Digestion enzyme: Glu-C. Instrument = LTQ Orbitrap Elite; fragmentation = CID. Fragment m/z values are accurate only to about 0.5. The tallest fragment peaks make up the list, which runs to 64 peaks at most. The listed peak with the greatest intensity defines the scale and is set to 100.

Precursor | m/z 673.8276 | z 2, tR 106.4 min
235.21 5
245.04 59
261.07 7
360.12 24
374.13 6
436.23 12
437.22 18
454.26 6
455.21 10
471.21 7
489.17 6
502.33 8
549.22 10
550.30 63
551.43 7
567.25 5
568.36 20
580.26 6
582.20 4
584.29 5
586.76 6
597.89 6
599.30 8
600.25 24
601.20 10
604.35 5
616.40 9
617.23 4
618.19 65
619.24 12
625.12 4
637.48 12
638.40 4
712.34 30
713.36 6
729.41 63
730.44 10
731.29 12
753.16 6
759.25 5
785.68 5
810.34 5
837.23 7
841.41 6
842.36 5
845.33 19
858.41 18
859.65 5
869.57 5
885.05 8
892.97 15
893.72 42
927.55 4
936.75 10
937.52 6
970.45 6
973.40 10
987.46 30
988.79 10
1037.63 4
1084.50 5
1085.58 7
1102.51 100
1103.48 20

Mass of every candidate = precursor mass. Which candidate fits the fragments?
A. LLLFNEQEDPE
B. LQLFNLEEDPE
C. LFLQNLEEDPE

(C)
Matched b and y ions stand at 9 for A, 12 for B and 15 for C.

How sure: 99%
Annotation: 245.04 = y2, 261.07 = b2, 360.12 = y3, 374.13 = b3, 471.21 = y4-H2O, 489.17 = y4, 502.33 = b4, 599.30 = b5-NH3, 616.40 = b5, 617.23 = b5 M+1, 618.19 = y5, 619.24 = y5 M+1, 712.34 = b6-NH3, 729.41 = b6, 730.44 = b6 M+1, 731.29 = y6, 841.41 = b7-NH3, 845.33 = y7, 858.41 = b7, 970.45 = b8-NH3, 973.40 = y8, 987.46 = b8, 1084.50 = b9-H2O, 1085.58 = b9-NH3, 1102.51 = b9, 1103.48 = b9 M+1